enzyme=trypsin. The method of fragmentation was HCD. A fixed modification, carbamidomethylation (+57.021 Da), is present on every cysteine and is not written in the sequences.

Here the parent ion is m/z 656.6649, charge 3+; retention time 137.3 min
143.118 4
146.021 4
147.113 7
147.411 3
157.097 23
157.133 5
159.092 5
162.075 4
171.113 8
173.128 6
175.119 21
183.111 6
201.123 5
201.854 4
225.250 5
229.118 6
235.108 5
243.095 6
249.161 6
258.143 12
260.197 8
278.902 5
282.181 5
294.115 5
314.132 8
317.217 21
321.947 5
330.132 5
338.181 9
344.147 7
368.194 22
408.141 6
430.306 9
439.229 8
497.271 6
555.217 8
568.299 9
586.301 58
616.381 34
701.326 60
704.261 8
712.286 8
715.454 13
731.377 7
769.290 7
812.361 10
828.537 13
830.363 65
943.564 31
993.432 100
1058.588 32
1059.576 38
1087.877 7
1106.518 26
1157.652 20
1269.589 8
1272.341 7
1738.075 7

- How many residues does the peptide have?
  Number of residues: 17.

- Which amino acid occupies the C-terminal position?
  Arginine, symbol R.

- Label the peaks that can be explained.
  143.118 internal-VA-CO, 171.113 internal-VA, 173.128 a2, 175.119 y1, 183.111 b2-H2O, 201.123 b2, 258.143 internal-SVA, 282.181 b3-H2O, 338.181 y2, 408.141 internal-YED, 439.229 y3, 568.299 y4-H2O, 586.301 y4, 701.326 y5, 812.361 y6-H2O, 830.363 y6, 993.432 y7, 1106.518 y8, 1269.589 y9

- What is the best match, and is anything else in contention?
  ISVAAGLSYLYEDFTYR
Assignment confidence: 99%
Probably mixed in: GVVDDLVWLGLK [z=2] - 147.113 y1, 157.097 b2, 260.197 y2, 317.217 y3, 430.306 y4, 616.381 y5, 715.454 y6, 828.537 y7, 943.564 y8, 1058.588 y9, 1157.652 y10